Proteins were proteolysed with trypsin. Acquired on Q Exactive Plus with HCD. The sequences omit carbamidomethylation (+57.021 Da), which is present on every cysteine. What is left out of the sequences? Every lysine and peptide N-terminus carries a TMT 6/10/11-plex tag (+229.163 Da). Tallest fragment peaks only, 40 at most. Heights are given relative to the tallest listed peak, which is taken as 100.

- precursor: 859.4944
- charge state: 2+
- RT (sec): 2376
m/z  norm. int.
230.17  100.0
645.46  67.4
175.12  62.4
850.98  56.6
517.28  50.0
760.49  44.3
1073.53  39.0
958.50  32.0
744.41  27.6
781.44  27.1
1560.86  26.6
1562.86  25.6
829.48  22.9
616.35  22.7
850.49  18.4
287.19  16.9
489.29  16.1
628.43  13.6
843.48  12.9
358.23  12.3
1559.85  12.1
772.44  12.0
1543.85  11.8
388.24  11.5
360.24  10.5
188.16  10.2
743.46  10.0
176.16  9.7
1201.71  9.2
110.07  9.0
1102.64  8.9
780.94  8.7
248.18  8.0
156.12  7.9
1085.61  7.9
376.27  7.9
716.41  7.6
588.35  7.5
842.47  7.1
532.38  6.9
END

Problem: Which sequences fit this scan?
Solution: GTEVQVDDIKR
Reliability: 0.99

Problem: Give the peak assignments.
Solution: y1 175.12; y2 532.38; y3 645.46; y4 760.49; y7 1102.64; y8 1201.71; b1 287.19; b2 388.24; b3 517.28; b4 616.35; b5 744.41; b6 843.48; b7 958.50; b8 1073.53; b10(2+) 772.44; y3-NH3 628.43; y4-NH3 743.46; y7-NH3 1085.61; a2 360.24; a3 489.29; a4 588.35; a5 716.41; prec-H2O(2+) 850.49; prec-NH3(2+) 850.98; intact tag 230.17

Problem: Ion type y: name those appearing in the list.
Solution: y1, y2, y3, y4, y7 and y8.

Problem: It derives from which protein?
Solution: RuvB-like 2 (Ruvbl2, Q9WTM5), residues 418 to 428.

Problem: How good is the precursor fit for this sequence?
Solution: Since the calculated m/z is 859.4961, the error works out to -1.9 ppm.

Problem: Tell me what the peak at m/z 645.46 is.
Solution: The identity of the m/z 645.46 peak is y3: the last 3 residues (IKR), charge 1+.